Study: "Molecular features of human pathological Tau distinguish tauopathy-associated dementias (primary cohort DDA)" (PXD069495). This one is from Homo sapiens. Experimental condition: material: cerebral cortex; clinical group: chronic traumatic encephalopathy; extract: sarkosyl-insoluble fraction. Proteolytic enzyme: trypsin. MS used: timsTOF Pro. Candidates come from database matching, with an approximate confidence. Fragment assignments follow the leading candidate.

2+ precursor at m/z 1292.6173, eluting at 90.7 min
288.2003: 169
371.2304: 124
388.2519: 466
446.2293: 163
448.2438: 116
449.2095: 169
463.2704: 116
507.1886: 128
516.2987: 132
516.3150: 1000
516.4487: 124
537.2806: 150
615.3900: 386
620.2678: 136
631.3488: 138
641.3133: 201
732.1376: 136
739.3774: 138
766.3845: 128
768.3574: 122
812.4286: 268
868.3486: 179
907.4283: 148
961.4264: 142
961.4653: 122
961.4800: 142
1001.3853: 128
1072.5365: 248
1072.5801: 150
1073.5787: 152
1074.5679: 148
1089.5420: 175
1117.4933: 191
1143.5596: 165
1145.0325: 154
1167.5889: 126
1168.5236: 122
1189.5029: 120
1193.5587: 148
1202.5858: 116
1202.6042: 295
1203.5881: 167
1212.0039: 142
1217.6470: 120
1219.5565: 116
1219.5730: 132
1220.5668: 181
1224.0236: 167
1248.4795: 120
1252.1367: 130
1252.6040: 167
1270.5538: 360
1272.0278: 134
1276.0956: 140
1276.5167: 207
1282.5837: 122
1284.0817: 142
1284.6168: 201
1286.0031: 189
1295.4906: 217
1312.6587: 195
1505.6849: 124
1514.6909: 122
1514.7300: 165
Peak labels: y3 +QLK (388.2519), y4 +Q (516.3150), y5 +V (615.3900), y6 +C[+47.9847] (766.3845), b7 (812.4286), b9 +M[+15.9949]I (1072.5365), b20^2+ (1219.5730), y3-17 (371.2304), b6-18 (631.3488), precursor-17^2+ (1284.0817), internal C[+47.9847]VQQ (507.1886)
Sequence: HGLEVIYM[+15.9949]IEPIDEYC[+47.9847]VQQLK
Confidence: 0.30
Close rivals: HGLEVIYMIEP[+15.9949]IDEYC[+47.9847]VQQLK - 0.05; anything else - 0.65
The site of the modification is ambiguous.